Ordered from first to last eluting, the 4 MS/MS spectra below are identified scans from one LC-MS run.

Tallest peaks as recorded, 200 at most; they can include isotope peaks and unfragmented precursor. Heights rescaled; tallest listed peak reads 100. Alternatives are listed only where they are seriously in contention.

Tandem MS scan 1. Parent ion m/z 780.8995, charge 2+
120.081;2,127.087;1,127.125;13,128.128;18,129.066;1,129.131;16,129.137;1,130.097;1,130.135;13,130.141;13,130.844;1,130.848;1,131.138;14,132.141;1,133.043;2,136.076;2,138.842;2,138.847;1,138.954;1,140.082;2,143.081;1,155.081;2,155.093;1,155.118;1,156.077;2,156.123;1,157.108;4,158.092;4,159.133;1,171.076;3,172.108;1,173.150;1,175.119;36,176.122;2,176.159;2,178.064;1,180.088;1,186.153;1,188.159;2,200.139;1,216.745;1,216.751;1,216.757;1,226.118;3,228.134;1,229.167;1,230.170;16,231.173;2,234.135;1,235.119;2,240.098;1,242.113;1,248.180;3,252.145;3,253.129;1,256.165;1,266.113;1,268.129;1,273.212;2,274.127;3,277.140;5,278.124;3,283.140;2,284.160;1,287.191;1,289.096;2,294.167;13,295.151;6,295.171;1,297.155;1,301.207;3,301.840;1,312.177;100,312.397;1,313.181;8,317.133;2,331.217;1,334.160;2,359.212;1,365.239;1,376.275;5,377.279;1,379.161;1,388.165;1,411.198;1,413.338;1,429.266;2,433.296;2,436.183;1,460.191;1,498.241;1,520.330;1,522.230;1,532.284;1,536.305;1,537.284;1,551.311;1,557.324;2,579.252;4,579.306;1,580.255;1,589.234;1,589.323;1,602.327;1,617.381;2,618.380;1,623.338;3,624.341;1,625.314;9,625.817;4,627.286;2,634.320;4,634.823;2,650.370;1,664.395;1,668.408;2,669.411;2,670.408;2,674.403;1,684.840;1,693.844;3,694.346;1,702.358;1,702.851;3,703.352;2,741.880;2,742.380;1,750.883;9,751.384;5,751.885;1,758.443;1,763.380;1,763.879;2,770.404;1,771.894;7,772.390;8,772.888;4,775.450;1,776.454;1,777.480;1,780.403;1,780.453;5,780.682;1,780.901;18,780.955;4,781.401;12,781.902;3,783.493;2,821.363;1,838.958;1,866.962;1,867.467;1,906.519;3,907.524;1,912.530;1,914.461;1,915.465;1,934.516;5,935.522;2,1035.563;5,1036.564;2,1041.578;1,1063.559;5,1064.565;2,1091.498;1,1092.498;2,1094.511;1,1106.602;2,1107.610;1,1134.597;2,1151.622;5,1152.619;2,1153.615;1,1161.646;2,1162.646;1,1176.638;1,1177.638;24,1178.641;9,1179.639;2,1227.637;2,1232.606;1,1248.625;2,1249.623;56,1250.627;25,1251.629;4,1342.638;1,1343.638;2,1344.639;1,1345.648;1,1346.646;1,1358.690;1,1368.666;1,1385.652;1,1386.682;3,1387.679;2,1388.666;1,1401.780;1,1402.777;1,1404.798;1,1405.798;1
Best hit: [TMT6plex]-AQQLIEEADHR plus a sodium ion in place of a proton (+21.982 Da), site not determined [0.90]
Assigned peaks: 312.18 y2; 1249.62 b9; 175.12 y1; 1250.63 b9 M+1; 128.13 tag reporter; 780.90 precursor(2+); 230.17 intact tag; 129.13 tag reporter; 131.14 tag reporter; 130.14 tag reporter; 130.14 tag reporter; 127.13 tag reporter; 294.17 y2-H2O; 781.40 precursor(2+) M+1; 313.18 y2 M+1; 772.39 precursor-NH3(2+); 771.89 precursor-H2O(2+); 295.15 y2-NH3; 934.52 b6; 1063.56 b7; 1035.56 a7; 772.89 precursor-NH3(2+) M+1; 157.11 y1-H2O; 1251.63 b9 M+2; 158.09 y1-NH3; 693.84 b10(2+); 1386.68 b10; 906.52 a6; 781.90 precursor(2+) M+2; 301.21 b1; 273.21 a1; 1134.60 b8; 557.32 b3; 935.52 b6 M+1; 1387.68 b10 M+1; 176.12 y1 M+1; 1064.57 b7 M+1; 429.27 b2; 783.49 b5; 231.17 intact tag M+1; 627.29 y5; 1106.60 a8; 1036.56 a7 M+1; 498.24 y4; 694.35 b10(2+) M+1; 1232.61 b9-NH3; 295.17 y2-H2O M+1; 907.52 a6 M+1; 1358.69 a10; 1368.67 b10-H2O; 132.14 tag reporter M+1; 1107.61 a8 M+1; 129.14 tag reporter; 684.84 b10-H2O(2+)

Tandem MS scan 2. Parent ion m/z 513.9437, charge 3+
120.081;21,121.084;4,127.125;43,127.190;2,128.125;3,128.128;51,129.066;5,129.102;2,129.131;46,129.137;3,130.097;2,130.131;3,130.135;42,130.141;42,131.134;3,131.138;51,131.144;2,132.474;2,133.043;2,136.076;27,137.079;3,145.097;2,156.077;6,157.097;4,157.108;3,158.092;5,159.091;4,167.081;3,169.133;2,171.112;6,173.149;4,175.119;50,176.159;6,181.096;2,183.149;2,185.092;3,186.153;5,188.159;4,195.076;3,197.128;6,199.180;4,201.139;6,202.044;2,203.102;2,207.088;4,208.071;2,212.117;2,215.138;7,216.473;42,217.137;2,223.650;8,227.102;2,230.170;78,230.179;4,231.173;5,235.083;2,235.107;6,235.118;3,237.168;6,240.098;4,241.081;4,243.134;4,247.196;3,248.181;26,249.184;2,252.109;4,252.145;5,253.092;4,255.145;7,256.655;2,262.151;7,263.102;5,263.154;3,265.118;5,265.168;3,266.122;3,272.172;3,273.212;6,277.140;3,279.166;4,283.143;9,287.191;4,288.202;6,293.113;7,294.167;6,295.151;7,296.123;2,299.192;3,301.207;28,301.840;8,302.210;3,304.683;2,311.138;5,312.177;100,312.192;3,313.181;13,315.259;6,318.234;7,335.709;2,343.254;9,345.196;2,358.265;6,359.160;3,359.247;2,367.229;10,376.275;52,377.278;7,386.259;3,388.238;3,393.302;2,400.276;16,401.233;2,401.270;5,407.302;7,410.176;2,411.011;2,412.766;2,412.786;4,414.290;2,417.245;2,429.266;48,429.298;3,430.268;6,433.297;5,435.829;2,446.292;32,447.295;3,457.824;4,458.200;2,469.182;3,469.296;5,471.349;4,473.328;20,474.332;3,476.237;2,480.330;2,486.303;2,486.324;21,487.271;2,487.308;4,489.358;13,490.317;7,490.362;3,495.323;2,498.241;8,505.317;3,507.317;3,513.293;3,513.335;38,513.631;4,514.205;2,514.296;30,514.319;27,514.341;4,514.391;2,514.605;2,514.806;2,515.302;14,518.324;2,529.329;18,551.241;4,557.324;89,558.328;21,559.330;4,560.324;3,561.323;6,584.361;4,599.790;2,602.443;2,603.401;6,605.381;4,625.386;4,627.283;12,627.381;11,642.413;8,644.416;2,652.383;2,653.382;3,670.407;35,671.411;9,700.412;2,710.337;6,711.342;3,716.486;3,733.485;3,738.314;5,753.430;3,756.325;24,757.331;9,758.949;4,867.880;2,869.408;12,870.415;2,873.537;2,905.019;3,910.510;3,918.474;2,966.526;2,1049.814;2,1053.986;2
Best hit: [TMT6plex]-AQQLIEEADHR picked at isotope +1 [0.99]
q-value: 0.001
Assigned peaks: 312.18 y2; 557.32 b3; 230.17 intact tag; 128.13 tag reporter; 131.14 tag reporter; 175.12 y1; 429.27 b2; 129.13 tag reporter; 127.13 tag reporter; 130.14 tag reporter; 130.14 tag reporter; 670.41 b4; 301.21 b1; 756.33 y6; 558.33 b3 M+1; 529.33 a3; 313.18 y2 M+1; 627.28 y5; 869.41 y7; 757.33 y6 M+1; 671.41 b4 M+1; 642.41 a4; 498.24 y4; 295.15 y2-NH3; 430.27 b2 M+1; 294.17 y2-H2O; 273.21 a1; 401.27 a2; 738.31 y6-H2O; 231.17 intact tag M+1; 158.09 y1-NH3; 559.33 b3 M+2; 131.13 tag reporter; 128.13 tag reporter; 653.38 b4-NH3; 157.11 y1-H2O; 130.13 tag reporter; 302.21 b1 M+1; 129.14 tag reporter; 870.42 y7 M+1; 131.14 tag reporter; 410.18 y3-NH3

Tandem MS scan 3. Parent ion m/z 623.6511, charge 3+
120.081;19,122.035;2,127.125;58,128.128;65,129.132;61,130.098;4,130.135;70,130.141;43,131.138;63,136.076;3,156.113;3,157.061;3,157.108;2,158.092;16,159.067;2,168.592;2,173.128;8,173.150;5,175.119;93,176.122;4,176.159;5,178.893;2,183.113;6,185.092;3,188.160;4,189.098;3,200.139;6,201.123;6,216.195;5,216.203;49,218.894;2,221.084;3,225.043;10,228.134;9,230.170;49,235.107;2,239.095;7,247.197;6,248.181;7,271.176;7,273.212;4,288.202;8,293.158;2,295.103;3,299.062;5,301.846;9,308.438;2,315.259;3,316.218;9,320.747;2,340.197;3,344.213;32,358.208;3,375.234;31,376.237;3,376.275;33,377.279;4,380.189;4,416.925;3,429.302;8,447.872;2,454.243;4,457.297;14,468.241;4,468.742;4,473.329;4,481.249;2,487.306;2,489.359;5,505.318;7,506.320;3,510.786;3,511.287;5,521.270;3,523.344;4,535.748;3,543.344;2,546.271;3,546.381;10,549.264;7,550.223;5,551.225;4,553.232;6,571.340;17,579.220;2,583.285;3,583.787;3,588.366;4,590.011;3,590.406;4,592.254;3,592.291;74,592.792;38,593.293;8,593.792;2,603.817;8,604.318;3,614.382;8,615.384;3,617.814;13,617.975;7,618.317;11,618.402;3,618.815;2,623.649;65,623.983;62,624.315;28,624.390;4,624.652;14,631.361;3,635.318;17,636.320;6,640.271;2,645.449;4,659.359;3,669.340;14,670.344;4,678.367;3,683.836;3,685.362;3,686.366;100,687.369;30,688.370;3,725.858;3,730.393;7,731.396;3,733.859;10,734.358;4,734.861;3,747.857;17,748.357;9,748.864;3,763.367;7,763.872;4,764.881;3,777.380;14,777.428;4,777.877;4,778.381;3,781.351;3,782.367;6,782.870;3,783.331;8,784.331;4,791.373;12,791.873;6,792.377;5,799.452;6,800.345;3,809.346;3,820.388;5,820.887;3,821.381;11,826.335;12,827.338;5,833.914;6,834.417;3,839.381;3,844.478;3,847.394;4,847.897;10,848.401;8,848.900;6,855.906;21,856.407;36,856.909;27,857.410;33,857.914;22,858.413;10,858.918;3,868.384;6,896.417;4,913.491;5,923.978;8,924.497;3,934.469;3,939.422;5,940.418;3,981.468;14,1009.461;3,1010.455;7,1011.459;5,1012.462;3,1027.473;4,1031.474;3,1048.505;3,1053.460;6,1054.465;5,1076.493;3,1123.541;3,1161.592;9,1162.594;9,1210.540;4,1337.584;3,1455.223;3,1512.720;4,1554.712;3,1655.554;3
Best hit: [TMT6plex]-NLNDLNLGEMESLR with a sodium ion in place of a proton (+21.982 Da) (unlocalised) [0.90]
Assigned peaks: 686.37 b4; 175.12 y1; 592.29 y10(2+); 130.14 tag reporter; 128.13 tag reporter; 623.65 precursor(3+); 131.14 tag reporter; 623.98 precursor(3+) M+1; 129.13 tag reporter; 127.13 tag reporter; 230.17 intact tag; 130.14 tag reporter; 592.79 y10(2+) M+1; 344.21 b1; 375.23 y3; 687.37 b4 M+1; 624.32 precursor(3+) M+2; 571.34 b3; 635.32 y5; 158.09 y1-NH3; 624.65 precursor(3+) M+3; 457.30 b2; 669.34 b4-NH3; 826.34 y7-NH3; 316.22 a1; 228.13 int LN; 593.29 y10(2+) M+2; 173.13 int SL-CO; 288.20 y2; 429.30 a2; 763.37 y13(2+); 617.98 precursor-NH3(3+); 271.18 y2-NH3; 636.32 y5 M+1; 183.11 int SL-H2O; 200.14 int LN-CO; 201.12 int SL; 799.45 b5; 1053.46 y9-NH3; 939.42 y8-NH3; 913.49 b6; 827.34 y7-NH3 M+1; 1054.47 y9-NH3 M+1; 176.12 y1 M+1; 670.34 b4-NH3 M+1; 763.87 y13(2+) M+1; 940.42 y8-NH3 M+1; 583.79 y10-H2O(2+) M+1; 376.24 y3 M+1; 583.29 y10-H2O(2+); 358.21 y3-NH3; 688.37 b4 M+2; 535.75 y9(2+); 593.79 y10(2+) M+3; 543.34 a3; 157.11 y1-H2O

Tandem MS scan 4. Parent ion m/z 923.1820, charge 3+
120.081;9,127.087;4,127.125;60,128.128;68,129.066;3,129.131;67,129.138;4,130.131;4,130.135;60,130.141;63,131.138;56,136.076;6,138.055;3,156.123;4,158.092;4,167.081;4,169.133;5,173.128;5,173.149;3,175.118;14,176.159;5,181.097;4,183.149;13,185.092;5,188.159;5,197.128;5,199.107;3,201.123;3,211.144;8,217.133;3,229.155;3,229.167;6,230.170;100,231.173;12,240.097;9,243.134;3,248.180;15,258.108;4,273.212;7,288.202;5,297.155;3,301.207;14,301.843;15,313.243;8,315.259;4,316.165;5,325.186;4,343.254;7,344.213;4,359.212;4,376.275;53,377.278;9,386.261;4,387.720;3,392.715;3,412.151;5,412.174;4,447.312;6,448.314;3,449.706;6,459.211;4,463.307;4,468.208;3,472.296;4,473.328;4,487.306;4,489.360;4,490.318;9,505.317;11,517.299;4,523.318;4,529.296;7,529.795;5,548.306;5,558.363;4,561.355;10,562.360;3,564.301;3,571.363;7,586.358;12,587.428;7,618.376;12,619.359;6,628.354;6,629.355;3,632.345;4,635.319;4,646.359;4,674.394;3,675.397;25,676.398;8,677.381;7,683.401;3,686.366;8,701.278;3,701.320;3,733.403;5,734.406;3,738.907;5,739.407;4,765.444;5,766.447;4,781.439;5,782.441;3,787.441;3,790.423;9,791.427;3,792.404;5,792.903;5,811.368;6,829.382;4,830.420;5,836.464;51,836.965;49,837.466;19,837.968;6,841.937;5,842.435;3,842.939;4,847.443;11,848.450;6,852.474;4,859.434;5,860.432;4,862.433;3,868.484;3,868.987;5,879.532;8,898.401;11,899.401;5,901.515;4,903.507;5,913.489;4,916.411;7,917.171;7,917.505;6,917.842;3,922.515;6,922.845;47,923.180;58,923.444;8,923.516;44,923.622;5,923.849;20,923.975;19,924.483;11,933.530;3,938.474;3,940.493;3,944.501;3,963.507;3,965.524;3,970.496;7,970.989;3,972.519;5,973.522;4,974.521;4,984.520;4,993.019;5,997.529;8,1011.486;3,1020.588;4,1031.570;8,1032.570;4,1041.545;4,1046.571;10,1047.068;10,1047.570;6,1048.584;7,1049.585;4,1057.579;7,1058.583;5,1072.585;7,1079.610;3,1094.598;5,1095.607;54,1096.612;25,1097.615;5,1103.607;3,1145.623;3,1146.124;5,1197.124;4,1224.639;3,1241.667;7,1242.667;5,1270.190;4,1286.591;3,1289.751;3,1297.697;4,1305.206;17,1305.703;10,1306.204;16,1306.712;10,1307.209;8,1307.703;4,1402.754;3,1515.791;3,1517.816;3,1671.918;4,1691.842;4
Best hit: [TMT6plex]-K[TMT6plex]YETDIRELEGALDNANK[TMT6plex] picked at isotope +1 [0.99]
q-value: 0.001
Assigned peaks: 230.17 intact tag; 128.13 tag reporter; 129.13 tag reporter; 130.14 tag reporter; 127.13 tag reporter; 130.14 tag reporter; 923.18 precursor(3+) M+1; 131.14 tag reporter; 1095.61 b5; 376.28 y1; 836.46 y13(2+); 836.97 y13(2+) M+1; 922.85 precursor(3+); 923.52 precursor(3+) M+2; 675.40 y4; 1096.61 b5 M+1; 923.85 precursor(3+) M+3; 837.47 y13(2+) M+2; 231.17 intact tag M+1; 1047.07 b14(2+) M+1; 1046.57 b14(2+); 561.36 y3; 240.10 int EGA-H2O; 377.28 y1 M+1; 790.42 y5; 490.32 y2; 1031.57 y8; 879.53 b3; 676.40 y4 M+1; 917.17 precursor-NH3(3+); 587.43 b1; 1047.57 b14(2+) M+2; 136.08 imm. Y; 837.97 y13(2+) M+3; 917.51 precursor-NH3(3+) M+1; 868.99 b10(2+) M+1; 903.51 y6; 548.31 b5(2+); 738.91 b8-NH3(2+); 1097.62 b5 M+2; 130.13 tag reporter; 1032.57 y8 M+1; 459.21 int ETDI; 129.14 tag reporter; 258.11 int EGA; 1671.92 y13; 739.41 b8-NH3(2+) M+1; 917.84 precursor-NH3(3+) M+2; 868.48 b10(2+); 791.43 y5 M+1; 944.50 y15(2+); 562.36 y3 M+1

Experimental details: The biological material was derived from Haliotis discus hannai. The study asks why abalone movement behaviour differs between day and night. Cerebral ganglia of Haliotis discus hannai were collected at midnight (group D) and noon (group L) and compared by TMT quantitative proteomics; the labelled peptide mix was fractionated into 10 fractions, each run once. Sample details: run type: fraction series; material: cerebral ganglion; time of day: 00:00 (group D) and 12:00 (group L) mixed in TMT set. Proteolysis: trypsin. Fragmentation by HCD; spectra measured on LTQ FT.